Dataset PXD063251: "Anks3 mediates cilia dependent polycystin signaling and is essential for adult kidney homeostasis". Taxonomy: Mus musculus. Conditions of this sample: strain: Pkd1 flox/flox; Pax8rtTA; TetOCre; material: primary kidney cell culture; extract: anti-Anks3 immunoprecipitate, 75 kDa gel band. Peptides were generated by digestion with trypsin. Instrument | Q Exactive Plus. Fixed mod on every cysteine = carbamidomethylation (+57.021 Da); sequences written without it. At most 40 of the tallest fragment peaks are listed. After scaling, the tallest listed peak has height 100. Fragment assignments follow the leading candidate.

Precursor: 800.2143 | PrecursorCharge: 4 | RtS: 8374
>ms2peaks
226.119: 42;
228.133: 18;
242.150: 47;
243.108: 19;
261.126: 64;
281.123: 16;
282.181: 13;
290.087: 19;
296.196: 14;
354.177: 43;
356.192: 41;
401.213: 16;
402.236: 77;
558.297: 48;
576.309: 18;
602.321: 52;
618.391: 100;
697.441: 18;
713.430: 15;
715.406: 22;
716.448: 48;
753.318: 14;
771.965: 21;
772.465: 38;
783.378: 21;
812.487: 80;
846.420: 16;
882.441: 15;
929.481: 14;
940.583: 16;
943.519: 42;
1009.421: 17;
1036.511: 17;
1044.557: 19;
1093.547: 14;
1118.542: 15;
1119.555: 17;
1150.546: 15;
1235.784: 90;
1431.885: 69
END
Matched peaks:
402.236: y4
812.487: y8
940.583: y9
1235.784: y12
618.391: y12++
1431.885: y14
716.448: y14++
261.126: b2
576.309: b5
929.481: b8
771.965: y15-NH3++
558.297: b5-H2O
226.119: int(PQ)
228.133: int(LN)
242.150: int(QI)
243.108: int(NQ)
296.196: int(VPV)
354.177: int(PQQ)
356.192: int(QLN)
772.465: y15-NH3++ 13C
Peptide matches: {"IM[Oxidation]LTTPQQIQLNQLQPVPVVKPTVLPGTK": "probable"}
Mods: oxidation on M2 | Formula: C145H249N37O41S | Bonds covered: 8 of 28 | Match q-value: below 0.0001 | Observed mass: 3196.828 Da | Residues whose order the peaks leave open: I1-M2, L3-T5, P6-Q8, I9-Q15, P16-V17, P18-V20, P22-L25, P26-K29